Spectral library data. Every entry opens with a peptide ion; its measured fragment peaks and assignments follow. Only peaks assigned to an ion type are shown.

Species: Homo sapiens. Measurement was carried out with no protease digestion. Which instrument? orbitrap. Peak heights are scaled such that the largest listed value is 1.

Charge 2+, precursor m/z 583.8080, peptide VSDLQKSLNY
1) 84.082	0.425 (imm. K-NH3)
2) 86.097	0.449 (imm. L/I)
3) 87.056	0.129 (imm. N)
4) 101.072	0.131 (imm. Q)
5) 136.076	1.000 (imm. Y)
6) 159.113	0.582 (a2)
7) 182.082	0.410 (y1)
8) 187.108	0.384 (b2)
9) 279.098	0.191 (y2-NH3)
10) 284.125	0.305 (b3-H2O)
11) 296.125	0.216 (y2)
12) 302.135	0.495 (b3)
13) 316.151	0.176 (SDL internal)
14) 357.180	0.118 (DLQ internal)
15) 543.283	0.116 (b5)
16) 624.339	0.357 (y5)
17) 734.385	0.095 (y6-H2O)
18) 735.372	0.146 (y6-NH3)
19) 740.397	0.103 (b7-H2O)
20) 752.392	0.117 (y6)
21) 865.470	0.081 (y7)
22) 980.507	0.214 (y8)
23) 1067.535	0.124 (y9)
Confidence in the match: almost certain

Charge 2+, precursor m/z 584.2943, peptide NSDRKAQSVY
1) 84.043	0.214 (imm. Q-NH3)
2) 84.081	1.000 (imm. K-NH3)
3) 87.056	0.378 (a1)
4) 88.040	0.256 (imm. D)
5) 101.072	0.299 (imm. Q)
6) 136.076	0.325 (imm. Y)
7) 174.088	0.312 (a2)
8) 182.082	0.587 (y1)
9) 202.083	0.308 (b2)
10) 281.151	0.200 (y2)
11) 327.671	0.281 (b6-H2O++)
12) 336.675	0.121 (b6++)
13) 392.191	0.145 (b7-NH3++)
14) 400.706	0.178 (b7++)
15) 444.221	0.334 (b8++)
16) 473.212	0.155 (b4)
17) 601.305	0.208 (b5)
18) 654.335	0.109 (b6-H2O)
19) 672.340	0.314 (b6)
20) 772.405	0.196 (a7)
21) 783.375	0.182 (b7-NH3)
22) 800.402	0.560 (b7)
23) 869.429	0.792 (b8-H2O)
24) 870.414	0.107 (b8-NH3)
25) 887.437	0.273 (b8)
26) 958.512	0.114 (a9)
27) 968.491	0.602 (b9-H2O)
28) 986.501	0.443 (b9)
Confidence in the match: almost certain

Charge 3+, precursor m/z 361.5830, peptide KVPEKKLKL
1) 84.045	0.027 (imm. E-H2O)
2) 84.081	1.000 (imm. K-NH3)
3) 86.097	0.850 (imm. L/I)
4) 132.102	0.090 (y1)
5) 211.145	0.059 (b2-NH3)
6) 260.198	0.090 (y2)
7) 306.727	0.052 (y5-NH3++)
8) 326.173	0.032 (VPE internal)
9) 355.200	0.051 (PEK internal)
10) 355.908	0.138 (prec-NH3+++)
11) 370.283	0.040 (KKL internal)
12) 373.282	0.039 (y3)
13) 419.284	0.052 (y7-H2O++)
14) 419.776	0.051 (y7-NH3++)
15) 477.822	0.082 (y8++)
16) 483.290	0.037 (PEKK internal)
17) 483.366	0.098 (y4-H2O)
18) 498.380	0.035 (KKLK internal)
19) 501.376	0.052 (y4)
20) 629.472	0.167 (y5)
21) 724.475	0.275 (PEKKLK internal)
22) 758.513	0.051 (y6)
23) 855.570	0.697 (y7)
Confidence in the match: almost certain

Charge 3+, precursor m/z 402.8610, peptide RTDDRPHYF
1) 110.072	0.151 (imm. H)
2) 112.088	0.022 (imm. R-NH3)
3) 120.081	0.414 (imm. F)
4) 136.076	1.000 (imm. Y)
5) 166.087	0.102 (y1)
6) 207.125	0.044 (PH-CO internal)
7) 235.120	0.039 (PH internal)
8) 322.660	0.074 (b5++)
9) 329.152	0.080 (y2)
10) 360.182	0.016 (y5++)
11) 373.182	0.293 (b3)
12) 391.220	0.025 (RPH internal)
13) 408.694	0.023 (y6-H2O++)
14) 417.702	0.017 (y6++)
15) 430.712	0.021 (b7-H2O++)
16) 431.203	0.071 (b7-NH3++)
17) 439.716	0.651 (b7++)
18) 488.211	0.095 (b4)
19) 506.248	0.136 (DRPH internal)
20) 627.286	0.034 (b5-NH3)
21) 724.344	0.027 (b6-NH3)
22) 741.358	0.096 (b6)
23) 850.429	0.821 (a7)
24) 878.426	0.047 (b7)
25) 1013.490	0.239 (a8)
26) 1041.489	0.064 (b8)
Confidence in the match: almost certain

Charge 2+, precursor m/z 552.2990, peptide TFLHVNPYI
1) 86.097	0.538 (imm. L/I)
2) 110.072	0.145 (imm. H)
3) 120.081	0.156 (imm. F)
4) 132.102	0.192 (y1)
5) 136.076	0.302 (imm. Y)
6) 212.104	0.034 (NP internal)
7) 221.129	0.234 (a2)
8) 233.129	0.219 (PY-CO internal)
9) 237.134	0.039 (HV internal)
10) 249.124	0.079 (b2)
11) 251.151	0.046 (LH internal)
12) 261.123	0.055 (PY internal)
13) 295.167	0.072 (y2)
14) 350.218	0.046 (LHV internal)
15) 351.177	0.082 (HVN internal)
16) 356.693	0.180 (b6++)
17) 392.217	0.059 (y3)
18) 405.219	0.066 (b7++)
19) 464.263	0.112 (LHVN internal)
20) 471.273	0.068 (a4)
21) 499.268	0.163 (b4)
22) 570.343	0.048 (a5)
23) 598.338	0.233 (b5)
24) 684.381	0.156 (a6)
25) 694.364	0.039 (b6-H2O)
26) 695.357	0.062 (b6-NH3)
27) 712.380	1.000 (b6)
28) 809.425	0.053 (b7)
Confidence in the match: almost certain